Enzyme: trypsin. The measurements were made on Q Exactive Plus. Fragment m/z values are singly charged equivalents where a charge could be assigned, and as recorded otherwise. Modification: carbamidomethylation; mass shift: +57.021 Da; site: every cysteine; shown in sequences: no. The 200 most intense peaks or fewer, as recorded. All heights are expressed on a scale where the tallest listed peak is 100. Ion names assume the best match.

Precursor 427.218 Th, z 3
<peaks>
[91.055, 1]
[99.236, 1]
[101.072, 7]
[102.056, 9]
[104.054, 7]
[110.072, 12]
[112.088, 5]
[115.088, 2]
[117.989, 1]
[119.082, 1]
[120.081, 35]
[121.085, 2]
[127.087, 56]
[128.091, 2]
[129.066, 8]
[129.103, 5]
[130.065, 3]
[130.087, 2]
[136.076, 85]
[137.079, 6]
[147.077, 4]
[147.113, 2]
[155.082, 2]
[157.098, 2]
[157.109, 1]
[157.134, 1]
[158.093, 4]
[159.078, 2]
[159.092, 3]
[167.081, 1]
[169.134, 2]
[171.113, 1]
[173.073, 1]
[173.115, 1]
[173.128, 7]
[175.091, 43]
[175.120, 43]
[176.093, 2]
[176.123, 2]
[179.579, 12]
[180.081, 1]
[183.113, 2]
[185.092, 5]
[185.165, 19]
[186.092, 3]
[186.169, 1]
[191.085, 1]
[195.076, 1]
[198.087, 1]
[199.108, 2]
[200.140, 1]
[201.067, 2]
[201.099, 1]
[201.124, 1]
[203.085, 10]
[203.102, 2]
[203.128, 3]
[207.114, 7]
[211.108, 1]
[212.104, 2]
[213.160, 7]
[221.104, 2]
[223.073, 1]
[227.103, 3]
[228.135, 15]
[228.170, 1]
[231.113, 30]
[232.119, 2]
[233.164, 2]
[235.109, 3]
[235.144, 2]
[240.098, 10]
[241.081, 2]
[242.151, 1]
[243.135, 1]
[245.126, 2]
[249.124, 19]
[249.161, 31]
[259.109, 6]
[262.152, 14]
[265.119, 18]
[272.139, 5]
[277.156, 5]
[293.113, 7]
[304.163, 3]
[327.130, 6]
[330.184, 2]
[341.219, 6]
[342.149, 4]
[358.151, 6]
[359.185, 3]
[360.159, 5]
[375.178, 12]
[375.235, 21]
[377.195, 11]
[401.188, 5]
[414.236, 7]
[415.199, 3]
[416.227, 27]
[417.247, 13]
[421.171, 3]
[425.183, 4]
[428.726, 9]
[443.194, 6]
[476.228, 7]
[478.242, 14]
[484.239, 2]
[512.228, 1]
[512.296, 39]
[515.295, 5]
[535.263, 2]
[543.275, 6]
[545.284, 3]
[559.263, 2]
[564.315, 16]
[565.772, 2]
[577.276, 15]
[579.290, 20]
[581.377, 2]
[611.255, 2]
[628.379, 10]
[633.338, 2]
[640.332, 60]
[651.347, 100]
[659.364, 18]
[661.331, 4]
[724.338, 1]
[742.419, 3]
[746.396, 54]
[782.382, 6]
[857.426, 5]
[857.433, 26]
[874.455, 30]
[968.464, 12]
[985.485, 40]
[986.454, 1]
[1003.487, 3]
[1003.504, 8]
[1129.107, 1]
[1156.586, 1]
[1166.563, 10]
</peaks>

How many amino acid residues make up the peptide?
It contains 10 residues.

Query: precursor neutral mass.
Multiplying (m/z − 1.00728) by 3 gives a neutral mass of 1278.632 Da.

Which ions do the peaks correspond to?
175.120 y1 | 262.152 y2 | 375.235 y3 | 512.296 y4 | 659.364 y5 | 330.184 y5^2 | 746.396 y6 | 874.455 y7 | 1003.504 y8 | 1166.563 y9 | 277.156 b2 | 157.109 y1-H2O | 158.093 y1-NH3 | 245.126 y2-NH3 | 857.426 y7-NH3 | 985.485 y8-H2O | 249.161 a2 | 421.171 internal YEQ | 101.072 immonium Q | 102.056 immonium E | 110.072 immonium H | 112.088 immonium R-NH3 | 120.081 immonium F | 136.076 immonium Y | 121.085 immonium F isotope | 137.079 immonium Y isotope | 176.123 y1 isotope

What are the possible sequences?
{"LYEQSFHLSR": "firm, 99%"}

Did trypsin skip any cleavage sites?
Missed cleavages: none.